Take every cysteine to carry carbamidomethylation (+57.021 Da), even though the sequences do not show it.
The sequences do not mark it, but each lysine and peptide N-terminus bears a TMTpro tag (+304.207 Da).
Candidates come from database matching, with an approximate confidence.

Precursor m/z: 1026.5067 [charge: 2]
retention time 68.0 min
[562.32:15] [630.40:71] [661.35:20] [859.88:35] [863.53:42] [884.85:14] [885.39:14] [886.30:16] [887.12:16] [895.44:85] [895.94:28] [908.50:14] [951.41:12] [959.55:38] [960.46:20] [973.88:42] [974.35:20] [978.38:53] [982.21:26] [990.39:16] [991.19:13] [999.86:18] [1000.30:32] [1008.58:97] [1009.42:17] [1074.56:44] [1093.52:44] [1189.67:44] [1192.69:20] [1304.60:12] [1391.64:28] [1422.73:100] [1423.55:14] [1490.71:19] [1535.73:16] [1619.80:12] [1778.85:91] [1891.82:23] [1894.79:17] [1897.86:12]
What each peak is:
562.32,b3
630.40,y6
661.35,b4
863.53,b6
959.55,y9
978.38,b7
1074.56,y10
1093.52,b8
1189.67,y11
1304.60,y12
1391.64,y13
1422.73,b11
1423.55,b11 isotope
1490.71,y14
1535.73,b12
1619.80,y15
1778.85,b15
Peptide candidates:
1. GAEVSDDDTLDLGADVR - confident
Mods: only the fixed ones | Calculated monoisotopic mass: 2050.9979 Da | Backbone bonds with an ion: 10 of 16 | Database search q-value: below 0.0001 | Protein: Glycosyl hydrolase family 98 putative carbohydrate-binding module domain-containing protein (KY5_3853, A0A291QAY6) | Residues whose order the peaks leave open: G1-A2, T9-D11, G13-D15, V16-R17

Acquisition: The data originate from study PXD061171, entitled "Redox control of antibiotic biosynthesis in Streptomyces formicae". Source organism: Streptomyces formicae. The sample: material: whole-cell biomass; medium: SFM agar; time: 5 days growth. Digestion was done with trypsin. Fragmentation by CID; spectra measured on Orbitrap Eclipse. Fragments were measured at unit resolution, so match them within 0.5 m/z.